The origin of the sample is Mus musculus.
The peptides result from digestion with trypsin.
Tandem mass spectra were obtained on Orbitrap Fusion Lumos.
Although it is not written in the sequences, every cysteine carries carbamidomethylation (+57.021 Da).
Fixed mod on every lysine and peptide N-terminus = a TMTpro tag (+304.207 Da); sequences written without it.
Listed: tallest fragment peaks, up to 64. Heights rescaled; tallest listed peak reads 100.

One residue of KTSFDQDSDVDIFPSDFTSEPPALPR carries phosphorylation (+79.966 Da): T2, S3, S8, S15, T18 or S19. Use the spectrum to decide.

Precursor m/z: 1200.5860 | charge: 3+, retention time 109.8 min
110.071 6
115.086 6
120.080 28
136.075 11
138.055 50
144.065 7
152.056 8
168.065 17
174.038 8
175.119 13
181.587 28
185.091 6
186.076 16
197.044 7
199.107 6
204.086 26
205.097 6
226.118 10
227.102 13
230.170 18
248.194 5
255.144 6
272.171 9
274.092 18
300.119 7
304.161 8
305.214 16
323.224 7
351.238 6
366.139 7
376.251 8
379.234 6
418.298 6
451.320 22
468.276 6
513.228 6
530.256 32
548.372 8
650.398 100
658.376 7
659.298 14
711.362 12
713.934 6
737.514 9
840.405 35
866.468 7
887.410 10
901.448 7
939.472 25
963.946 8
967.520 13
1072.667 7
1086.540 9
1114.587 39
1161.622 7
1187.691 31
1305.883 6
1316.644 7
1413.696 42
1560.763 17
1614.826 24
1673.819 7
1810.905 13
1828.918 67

b_6(2+) at 658.376, b_4 at 1072.667 and b_5 at 1187.691 can be matched with the modification on S8, but not with it on S3. b_6(2+) at 658.376, b_4 at 1072.667 and b_5 at 1187.691 can be matched with the modification on S8, but not with it on T2. The modification must be on S8, not on S15, to fit b_11(2+) at 963.946, y_13 at 1413.696 and y_14 at 1560.763. S8 is the modified position, so the peptide reads KTSFDQDS(ph)DVDIFPSDFTSEPPALPR.

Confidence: 99%
Assignments:
imm F: 120.080
y_1: 175.119
PS internal: 185.091
EP-CO internal: 199.107
EP internal: 227.102
y_2-NH3: 255.144
y_2: 272.171
PSD internal: 300.119
intact tag: 305.214
PPAL internal: 379.234
y_6: 650.398
b_6(2+): 658.376
b_1: 737.514
y_8: 866.468
b_11(2+): 963.946
y_9: 967.520
b_4: 1072.667
y_10: 1114.587
b_5: 1187.691
y_12: 1316.644
y_13: 1413.696
y_14: 1560.763
b_9-H3PO4: 1614.826
b_11-H3PO4: 1828.918